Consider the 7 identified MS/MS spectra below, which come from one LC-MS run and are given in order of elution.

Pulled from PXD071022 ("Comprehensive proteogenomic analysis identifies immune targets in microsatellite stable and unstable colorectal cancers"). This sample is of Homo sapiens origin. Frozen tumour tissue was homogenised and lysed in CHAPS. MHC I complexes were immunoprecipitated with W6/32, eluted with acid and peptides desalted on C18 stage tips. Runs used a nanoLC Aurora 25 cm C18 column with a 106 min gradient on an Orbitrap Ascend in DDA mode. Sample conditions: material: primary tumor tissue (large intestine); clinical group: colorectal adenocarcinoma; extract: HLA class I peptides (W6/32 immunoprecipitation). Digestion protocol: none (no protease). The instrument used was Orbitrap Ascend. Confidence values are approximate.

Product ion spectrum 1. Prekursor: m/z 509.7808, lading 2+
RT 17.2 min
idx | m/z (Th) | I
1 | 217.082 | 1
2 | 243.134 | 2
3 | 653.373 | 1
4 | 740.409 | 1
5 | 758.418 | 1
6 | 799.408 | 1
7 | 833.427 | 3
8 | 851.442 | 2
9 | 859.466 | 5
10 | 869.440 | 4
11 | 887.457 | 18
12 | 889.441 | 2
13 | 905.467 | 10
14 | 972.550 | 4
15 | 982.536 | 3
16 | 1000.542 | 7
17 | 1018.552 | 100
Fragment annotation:
ion	m/z
y2-H2O	243.134
b6-H2O	653.373
b7-H2O	740.409
b7	758.418
a8	859.466
b8-H2O	869.440
b8	887.457
y8	905.467
p	1018.552
Leading candidate: IRKEGSSEI, 0.90
PTMs: none
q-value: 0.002
Protein: Lysine-specific demethylase 7A (KDM7A, Q6ZMT4)
Neutral mass: 1017.547 Da

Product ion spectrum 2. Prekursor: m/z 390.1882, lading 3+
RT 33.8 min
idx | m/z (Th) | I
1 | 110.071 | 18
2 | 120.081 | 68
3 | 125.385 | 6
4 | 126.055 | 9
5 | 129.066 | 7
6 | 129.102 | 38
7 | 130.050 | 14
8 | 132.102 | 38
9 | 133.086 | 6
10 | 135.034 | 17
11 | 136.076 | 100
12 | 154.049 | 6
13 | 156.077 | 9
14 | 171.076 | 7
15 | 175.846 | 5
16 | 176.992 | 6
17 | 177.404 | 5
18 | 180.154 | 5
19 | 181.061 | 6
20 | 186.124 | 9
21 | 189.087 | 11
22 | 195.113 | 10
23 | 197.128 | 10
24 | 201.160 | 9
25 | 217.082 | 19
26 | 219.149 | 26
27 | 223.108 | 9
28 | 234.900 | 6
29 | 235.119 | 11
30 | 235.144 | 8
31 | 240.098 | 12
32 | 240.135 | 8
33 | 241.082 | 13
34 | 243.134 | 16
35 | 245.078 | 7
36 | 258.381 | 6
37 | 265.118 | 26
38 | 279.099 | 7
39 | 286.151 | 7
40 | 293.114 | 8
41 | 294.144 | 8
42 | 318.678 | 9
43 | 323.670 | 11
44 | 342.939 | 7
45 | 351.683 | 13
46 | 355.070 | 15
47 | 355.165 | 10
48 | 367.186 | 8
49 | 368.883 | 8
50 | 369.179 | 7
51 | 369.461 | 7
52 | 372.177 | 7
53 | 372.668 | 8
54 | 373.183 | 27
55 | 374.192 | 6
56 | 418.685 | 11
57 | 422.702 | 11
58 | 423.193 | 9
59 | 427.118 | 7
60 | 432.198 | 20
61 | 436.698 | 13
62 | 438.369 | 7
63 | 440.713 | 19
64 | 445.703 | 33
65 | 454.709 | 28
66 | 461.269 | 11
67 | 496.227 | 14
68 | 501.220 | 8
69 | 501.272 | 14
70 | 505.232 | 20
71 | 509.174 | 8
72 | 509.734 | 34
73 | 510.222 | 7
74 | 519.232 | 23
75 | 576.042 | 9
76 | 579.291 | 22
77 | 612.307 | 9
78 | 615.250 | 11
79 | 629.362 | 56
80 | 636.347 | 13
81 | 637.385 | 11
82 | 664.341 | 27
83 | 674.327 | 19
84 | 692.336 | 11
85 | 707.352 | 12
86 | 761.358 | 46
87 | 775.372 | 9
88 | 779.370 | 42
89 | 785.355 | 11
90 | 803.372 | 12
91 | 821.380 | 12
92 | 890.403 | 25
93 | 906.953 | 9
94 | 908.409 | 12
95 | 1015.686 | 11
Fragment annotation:
ion	m/z
y1	132.102
Y immonium	136.076
a2	189.087
b2	217.082
y2-H2O	243.134
b5-H2O^2	323.670
y3-H2O	372.177
b3	373.183
b7-H2O^2	445.703
b7^2	454.709
b8-H2O^2	510.222
b8^2	519.232
a5	636.347
b5	664.341
b6-H2O	761.358
b6	779.370
b7-H2O	890.403
b7	908.409
Leading candidate: SERKYDEEL, 0.99
PTMs: none
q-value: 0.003
Protein: SPATS2-like protein (SPATS2L, Q9NUQ6)
Neutral mass: 1167.543 Da

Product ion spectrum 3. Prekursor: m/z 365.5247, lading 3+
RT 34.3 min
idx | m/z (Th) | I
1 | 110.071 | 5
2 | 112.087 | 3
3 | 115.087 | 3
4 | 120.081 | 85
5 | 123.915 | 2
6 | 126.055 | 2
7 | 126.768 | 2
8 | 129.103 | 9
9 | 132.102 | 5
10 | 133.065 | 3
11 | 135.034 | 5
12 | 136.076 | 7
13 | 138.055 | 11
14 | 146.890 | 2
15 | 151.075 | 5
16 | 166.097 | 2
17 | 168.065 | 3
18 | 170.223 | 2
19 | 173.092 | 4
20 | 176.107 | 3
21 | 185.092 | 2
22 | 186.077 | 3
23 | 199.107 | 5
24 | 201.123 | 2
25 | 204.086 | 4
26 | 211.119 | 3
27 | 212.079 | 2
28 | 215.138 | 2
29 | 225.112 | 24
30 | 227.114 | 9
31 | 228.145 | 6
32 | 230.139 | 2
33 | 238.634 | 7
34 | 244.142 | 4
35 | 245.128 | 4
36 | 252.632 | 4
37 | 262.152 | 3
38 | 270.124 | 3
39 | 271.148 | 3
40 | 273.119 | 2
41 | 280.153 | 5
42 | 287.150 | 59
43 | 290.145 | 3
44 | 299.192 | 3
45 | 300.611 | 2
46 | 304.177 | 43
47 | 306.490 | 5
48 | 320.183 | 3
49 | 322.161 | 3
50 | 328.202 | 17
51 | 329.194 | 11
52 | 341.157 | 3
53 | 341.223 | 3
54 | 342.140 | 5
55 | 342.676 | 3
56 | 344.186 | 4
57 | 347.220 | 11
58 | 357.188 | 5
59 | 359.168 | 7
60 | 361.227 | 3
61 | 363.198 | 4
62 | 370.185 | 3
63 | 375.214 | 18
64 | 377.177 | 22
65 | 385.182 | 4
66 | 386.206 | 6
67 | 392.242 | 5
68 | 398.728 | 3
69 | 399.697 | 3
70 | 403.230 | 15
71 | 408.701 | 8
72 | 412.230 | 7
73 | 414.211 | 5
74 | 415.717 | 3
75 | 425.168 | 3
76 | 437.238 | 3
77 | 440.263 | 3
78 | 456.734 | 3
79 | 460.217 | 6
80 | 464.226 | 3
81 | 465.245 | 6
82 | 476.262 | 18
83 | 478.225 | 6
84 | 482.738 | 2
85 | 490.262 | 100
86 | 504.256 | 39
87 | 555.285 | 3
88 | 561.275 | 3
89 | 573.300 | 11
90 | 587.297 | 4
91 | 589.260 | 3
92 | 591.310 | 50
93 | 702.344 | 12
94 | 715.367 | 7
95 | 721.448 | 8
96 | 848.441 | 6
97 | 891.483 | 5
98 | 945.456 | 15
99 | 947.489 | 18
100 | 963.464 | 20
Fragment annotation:
ion	m/z
R-NH3 immonium	112.087
F immonium	120.081
y1	132.102
int(RA)	228.145
int(SR)	244.142
b4^2	252.632
b2-NH3	287.150
b2	304.177
int(SRD-H2O)	341.157
a3	347.220
int(RAE)	357.188
int(SRD)	359.168
b3	375.214
y3-NH3	386.206
y3	403.230
b7-H2O^2	415.717
int(TSRD)	460.217
y8-H2O^2	465.245
a4	476.262
y4	490.262
b4	504.256
y5-H2O	573.300
b5-H2O	587.297
y5	591.310
y6-H2O	702.344
b7	848.441
b8-H2O	945.456
y8	947.489
b8	963.464
Leading candidate: FRAETSRDL, 0.99
PTMs: none
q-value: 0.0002
Protein: Beta-1-syntrophin (SNTB1, Q13884)
Neutral mass: 1093.552 Da

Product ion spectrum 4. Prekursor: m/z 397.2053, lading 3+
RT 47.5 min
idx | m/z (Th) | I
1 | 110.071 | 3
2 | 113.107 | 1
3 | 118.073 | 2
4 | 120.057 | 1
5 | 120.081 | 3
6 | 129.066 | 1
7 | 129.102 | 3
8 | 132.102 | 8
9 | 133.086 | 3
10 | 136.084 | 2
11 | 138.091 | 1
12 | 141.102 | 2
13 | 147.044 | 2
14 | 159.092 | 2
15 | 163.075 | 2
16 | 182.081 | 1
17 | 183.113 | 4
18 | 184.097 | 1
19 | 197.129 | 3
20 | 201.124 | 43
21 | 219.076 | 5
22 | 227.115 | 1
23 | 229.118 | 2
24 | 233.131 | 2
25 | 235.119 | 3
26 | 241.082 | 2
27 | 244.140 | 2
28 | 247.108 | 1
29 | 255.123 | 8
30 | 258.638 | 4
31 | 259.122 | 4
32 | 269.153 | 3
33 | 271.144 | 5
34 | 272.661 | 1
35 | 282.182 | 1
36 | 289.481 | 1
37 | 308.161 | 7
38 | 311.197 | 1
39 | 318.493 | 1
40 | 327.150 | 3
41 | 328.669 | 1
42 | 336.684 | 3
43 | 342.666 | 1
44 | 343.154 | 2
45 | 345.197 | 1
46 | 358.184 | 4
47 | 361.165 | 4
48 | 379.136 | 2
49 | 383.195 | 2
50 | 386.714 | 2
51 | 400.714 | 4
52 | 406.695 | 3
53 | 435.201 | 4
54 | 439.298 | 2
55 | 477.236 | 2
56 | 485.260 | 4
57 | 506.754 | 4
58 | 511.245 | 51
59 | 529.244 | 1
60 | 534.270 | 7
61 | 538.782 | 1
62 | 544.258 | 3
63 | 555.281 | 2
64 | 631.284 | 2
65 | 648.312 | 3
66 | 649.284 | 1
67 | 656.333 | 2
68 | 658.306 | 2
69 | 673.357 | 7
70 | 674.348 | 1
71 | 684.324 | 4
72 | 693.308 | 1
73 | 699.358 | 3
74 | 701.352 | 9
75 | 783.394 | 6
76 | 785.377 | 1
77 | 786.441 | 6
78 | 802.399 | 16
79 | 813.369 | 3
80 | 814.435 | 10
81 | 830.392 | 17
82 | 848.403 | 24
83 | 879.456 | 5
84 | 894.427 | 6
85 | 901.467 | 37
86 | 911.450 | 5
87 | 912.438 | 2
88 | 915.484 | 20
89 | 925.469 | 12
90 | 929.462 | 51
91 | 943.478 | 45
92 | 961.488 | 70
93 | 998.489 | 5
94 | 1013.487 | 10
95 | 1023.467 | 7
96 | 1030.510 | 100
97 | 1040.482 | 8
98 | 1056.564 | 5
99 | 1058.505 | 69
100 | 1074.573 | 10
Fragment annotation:
ion	m/z
y1	132.102
a2	201.124
b2	229.118
y5-H2O^2	328.669
b5^2	336.684
b6^2	400.714
y5-H2O	656.333
y5	674.348
b6-NH3	783.394
a7	901.467
b7-H2O	911.450
b7-NH3	912.438
b7	929.462
y7-H2O	943.478
y7	961.488
a8	1030.510
y8-H2O	1056.564
b8	1058.505
y8	1074.573
Leading candidate: DLMRRQEEL, 0.99
PTMs: none
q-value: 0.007
Neutral mass: 1188.594 Da
Apparently also in the isolation window: SRNWNVREM (3+, m/z 397.86): b2 244.140, b3 358.184, y3 435.201, y4 534.270, y5 648.312, b5 658.306

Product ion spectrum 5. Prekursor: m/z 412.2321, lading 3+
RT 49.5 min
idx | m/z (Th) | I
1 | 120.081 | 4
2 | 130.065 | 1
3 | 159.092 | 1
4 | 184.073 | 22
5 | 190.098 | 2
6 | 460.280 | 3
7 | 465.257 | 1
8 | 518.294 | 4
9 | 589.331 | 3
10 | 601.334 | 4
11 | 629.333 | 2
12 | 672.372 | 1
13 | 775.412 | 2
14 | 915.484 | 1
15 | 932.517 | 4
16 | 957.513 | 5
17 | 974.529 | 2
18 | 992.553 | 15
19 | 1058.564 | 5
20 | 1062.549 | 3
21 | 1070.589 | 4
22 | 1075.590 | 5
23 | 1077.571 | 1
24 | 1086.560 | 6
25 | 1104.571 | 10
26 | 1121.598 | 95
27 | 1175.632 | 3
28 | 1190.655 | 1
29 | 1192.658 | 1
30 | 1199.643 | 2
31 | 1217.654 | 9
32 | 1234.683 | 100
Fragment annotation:
ion	m/z
F immonium	120.081
W immonium	159.092
b3	460.280
y4	518.294
y5	589.331
b4-NH3	629.333
y6	775.412
b7-NH3	957.513
y8-NH3	1070.589
b8-NH3	1086.560
p	1234.683
Leading candidate: FRRWATREL, 0.90
PTMs: none
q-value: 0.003
Protein: Synemin (SYNM, O15061)
Neutral mass: 1233.674 Da

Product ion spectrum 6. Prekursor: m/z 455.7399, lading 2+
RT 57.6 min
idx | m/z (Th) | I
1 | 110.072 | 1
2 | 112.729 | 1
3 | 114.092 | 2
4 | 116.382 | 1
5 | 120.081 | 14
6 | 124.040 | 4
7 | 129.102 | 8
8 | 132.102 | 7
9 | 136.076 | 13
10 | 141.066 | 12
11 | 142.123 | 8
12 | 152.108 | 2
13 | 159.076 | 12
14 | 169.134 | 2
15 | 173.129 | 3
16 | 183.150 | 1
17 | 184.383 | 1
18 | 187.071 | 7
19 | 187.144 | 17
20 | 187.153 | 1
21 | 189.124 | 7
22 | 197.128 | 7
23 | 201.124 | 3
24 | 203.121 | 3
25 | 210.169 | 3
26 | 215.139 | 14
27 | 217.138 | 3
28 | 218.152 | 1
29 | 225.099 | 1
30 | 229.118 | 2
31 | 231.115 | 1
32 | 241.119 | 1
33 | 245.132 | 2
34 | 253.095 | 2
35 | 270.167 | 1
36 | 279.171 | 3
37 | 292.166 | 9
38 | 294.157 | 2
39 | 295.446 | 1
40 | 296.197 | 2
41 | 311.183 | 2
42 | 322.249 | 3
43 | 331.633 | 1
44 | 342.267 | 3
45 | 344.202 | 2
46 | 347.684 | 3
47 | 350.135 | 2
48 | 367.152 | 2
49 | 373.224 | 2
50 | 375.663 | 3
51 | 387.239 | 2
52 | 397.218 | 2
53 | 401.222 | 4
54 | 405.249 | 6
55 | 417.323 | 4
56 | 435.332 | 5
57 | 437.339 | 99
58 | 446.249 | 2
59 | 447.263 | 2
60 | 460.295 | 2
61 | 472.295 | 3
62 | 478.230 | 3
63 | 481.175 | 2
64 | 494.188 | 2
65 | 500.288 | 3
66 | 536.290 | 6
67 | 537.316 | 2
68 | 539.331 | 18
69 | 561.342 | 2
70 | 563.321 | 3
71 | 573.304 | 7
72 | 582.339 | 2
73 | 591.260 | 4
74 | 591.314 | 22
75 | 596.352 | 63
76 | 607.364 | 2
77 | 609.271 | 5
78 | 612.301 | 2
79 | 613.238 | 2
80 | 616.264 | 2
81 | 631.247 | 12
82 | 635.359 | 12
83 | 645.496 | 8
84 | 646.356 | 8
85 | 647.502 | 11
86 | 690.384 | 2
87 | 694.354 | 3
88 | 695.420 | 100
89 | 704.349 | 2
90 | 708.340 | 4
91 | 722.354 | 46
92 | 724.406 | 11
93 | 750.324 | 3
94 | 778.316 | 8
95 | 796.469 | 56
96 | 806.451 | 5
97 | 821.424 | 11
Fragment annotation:
ion	m/z
Y immonium	136.076
a2	159.076
b2	187.071
y2	189.124
b3	350.135
b4	478.230
y5	561.342
a5	563.321
b5-H2O	573.304
b5	591.314
a6	694.354
b6-H2O	704.349
b6	722.354
y6	724.406
b7	821.424
Leading candidate: GEYKIMVA, 0.99
PTMs: none
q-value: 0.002
Protein: BOS complex subunit TMEM147 (TMEM147, Q9BVK8)
Neutral mass: 909.465 Da
Apparently also in the isolation window: ITVGPRGPL (2+, m/z 455.28): y1 132.102, b2 215.139, y5 539.331, y6 596.352, y7 695.420, y8 796.469

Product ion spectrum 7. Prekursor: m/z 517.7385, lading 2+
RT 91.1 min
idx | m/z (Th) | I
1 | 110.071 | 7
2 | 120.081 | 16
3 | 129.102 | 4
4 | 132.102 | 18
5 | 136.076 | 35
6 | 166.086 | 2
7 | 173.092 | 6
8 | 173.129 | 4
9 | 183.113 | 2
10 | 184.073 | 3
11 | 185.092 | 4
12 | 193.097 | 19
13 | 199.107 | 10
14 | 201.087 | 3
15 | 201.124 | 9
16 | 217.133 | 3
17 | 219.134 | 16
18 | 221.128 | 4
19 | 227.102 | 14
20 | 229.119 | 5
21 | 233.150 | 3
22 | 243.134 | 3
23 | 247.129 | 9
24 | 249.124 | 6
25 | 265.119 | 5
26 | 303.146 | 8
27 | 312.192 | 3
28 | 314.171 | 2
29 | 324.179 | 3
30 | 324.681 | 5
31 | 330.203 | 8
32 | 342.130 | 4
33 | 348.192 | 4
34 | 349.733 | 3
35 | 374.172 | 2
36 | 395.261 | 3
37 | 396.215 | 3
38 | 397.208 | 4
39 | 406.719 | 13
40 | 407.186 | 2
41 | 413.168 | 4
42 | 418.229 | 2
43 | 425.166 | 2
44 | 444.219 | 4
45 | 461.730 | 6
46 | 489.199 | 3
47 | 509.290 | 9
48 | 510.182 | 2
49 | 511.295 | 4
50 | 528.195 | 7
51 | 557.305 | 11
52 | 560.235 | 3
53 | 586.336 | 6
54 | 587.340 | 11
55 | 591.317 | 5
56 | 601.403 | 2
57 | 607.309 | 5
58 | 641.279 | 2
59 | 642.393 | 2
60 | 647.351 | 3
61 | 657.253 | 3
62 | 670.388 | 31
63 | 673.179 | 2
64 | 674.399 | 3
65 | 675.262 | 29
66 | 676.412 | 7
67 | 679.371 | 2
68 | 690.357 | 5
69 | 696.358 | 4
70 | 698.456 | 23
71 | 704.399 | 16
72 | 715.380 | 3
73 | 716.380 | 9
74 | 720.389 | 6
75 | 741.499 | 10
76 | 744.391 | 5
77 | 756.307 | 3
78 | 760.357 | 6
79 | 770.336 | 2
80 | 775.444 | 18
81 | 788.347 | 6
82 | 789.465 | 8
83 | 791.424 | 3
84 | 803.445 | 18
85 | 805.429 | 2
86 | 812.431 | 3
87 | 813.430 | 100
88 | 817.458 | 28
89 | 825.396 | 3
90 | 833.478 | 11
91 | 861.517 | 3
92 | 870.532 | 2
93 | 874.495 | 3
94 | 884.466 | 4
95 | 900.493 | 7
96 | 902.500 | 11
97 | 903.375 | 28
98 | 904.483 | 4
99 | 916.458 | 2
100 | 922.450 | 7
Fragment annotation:
ion	m/z
F immonium	120.081
y1	132.102
a2	217.133
y2-H2O	229.119
y2	247.129
b3	374.172
b4	489.199
b5	560.235
b6-H2O	657.253
b6	675.262
a7	760.357
b7-H2O	770.336
b7	788.347
b8	903.375
Leading candidate: FPEDADIDL, 0.99
PTMs: none
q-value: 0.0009
Protein: Peptidyl-prolyl cis-trans isomerase D (PPID, Q08752)
Neutral mass: 1033.462 Da